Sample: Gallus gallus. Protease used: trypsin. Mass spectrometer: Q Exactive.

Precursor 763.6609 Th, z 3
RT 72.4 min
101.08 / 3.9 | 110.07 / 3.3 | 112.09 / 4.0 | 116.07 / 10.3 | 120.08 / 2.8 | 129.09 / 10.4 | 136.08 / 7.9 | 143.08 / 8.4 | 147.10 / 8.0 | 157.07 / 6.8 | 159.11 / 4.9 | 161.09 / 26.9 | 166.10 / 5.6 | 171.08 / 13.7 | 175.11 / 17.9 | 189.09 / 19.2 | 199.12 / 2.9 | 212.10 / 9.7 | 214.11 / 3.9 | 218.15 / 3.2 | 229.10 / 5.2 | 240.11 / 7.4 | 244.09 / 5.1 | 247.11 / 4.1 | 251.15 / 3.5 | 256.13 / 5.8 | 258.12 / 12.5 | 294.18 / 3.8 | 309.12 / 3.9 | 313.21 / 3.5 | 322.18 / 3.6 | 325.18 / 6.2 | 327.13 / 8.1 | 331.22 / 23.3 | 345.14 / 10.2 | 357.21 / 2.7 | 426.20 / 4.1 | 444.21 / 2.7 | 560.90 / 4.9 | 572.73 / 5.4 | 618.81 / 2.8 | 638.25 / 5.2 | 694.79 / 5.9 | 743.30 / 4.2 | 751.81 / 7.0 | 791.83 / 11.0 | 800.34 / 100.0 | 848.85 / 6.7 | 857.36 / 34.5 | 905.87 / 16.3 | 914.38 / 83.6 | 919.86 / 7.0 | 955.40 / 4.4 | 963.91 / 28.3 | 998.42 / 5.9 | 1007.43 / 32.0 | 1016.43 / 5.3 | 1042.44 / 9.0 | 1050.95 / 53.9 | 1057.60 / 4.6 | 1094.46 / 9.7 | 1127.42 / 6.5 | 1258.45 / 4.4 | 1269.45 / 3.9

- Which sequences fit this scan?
  1) TSSSVNNPNLMYQEEC[Methylthio]DRR (high)

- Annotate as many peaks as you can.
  [(112.09, "Imm-R-NH3"), (136.08, "Imm-Y"), (161.09, "a2"), (171.08, "b2-H2O"), (189.09, "b2"), (313.21, "y2-H2O"), (331.22, "y2"), (345.14, "b4-H2O"), (444.21, "b5-H2O"), (572.73, "y8²⁺"), (638.25, "y9²⁺"), (694.79, "y10²⁺"), (743.30, "y11-NH3²⁺"), (751.81, "y11²⁺"), (791.83, "y12-NH3²⁺"), (800.34, "y12²⁺"), (848.85, "y13-NH3²⁺"), (857.36, "y13²⁺"), (905.87, "y14-NH3²⁺"), (914.38, "y14²⁺"), (955.40, "y15-NH3²⁺"), (963.91, "y15²⁺"), (1007.43, "y16²⁺"), (1042.44, "y17-NH3²⁺"), (1050.95, "y17²⁺"), (1094.46, "y18²⁺"), (1127.42, "y8-NH3")]

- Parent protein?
  RNA helicase (DDX17, A0A1D5PD32), residues 489 to 507.

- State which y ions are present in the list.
  y2, y8, y9, y10, y11, y12, y13, y14, y15, y16, y17 and y18.